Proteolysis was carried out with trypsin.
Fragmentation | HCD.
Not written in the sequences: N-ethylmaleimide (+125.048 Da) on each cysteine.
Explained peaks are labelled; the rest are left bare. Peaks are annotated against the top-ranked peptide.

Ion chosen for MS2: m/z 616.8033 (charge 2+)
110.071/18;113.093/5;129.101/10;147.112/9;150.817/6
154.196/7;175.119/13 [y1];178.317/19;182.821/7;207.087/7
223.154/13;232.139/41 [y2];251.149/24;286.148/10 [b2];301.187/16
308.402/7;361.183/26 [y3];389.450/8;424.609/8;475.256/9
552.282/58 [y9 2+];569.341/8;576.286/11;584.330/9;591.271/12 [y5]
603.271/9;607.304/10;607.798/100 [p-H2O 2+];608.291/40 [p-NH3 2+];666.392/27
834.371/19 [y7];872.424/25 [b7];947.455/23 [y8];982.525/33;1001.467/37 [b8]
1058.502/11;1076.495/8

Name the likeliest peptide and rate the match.
ERIGWTEEGR [secure, 99%]

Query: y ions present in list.
y1, y2, y3, y5, y7, y8 and y9.

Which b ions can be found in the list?
b2, b7 and b8.

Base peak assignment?
Peak m/z 607.798 -> p-H2O 2+: the whole peptide after loss of water.

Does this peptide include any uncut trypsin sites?
It contains 1, located after R2.